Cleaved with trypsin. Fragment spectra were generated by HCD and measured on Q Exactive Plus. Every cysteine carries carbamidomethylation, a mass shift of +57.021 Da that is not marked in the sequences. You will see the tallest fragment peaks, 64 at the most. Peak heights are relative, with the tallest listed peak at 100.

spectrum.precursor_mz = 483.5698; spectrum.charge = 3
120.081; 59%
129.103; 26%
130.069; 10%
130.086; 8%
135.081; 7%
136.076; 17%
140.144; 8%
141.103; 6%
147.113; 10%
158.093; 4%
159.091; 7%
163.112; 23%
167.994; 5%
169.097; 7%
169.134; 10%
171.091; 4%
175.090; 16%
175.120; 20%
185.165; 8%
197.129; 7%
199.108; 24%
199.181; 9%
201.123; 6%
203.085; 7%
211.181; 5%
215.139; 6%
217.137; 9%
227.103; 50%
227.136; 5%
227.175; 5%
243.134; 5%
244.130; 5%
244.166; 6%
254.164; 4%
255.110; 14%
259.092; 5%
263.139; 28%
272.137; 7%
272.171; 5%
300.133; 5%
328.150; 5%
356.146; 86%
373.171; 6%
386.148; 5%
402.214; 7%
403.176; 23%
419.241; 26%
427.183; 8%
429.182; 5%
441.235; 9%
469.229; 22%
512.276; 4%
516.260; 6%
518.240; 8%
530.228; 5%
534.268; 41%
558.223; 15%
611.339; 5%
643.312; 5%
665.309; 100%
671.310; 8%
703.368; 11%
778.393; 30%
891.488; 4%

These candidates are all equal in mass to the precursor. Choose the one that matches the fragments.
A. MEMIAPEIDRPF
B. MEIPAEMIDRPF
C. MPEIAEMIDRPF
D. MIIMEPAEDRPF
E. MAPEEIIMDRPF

E

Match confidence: 99%
Peak assignments: 120.08 is imm. F, 175.09 is a2, 203.09 is b2, 263.14 is y2, 356.15 is PEE internal, 402.21 is y3-NH3, 403.18 is MDR internal, 419.24 is y3, 427.18 is APEE internal, 429.18 is b4, 469.23 is PEEI internal, 516.26 is y4-H2O, 530.23 is a5, 534.27 is y4, 558.22 is b5, 643.31 is a6, 665.31 is y5, 671.31 is b6, 778.39 is y6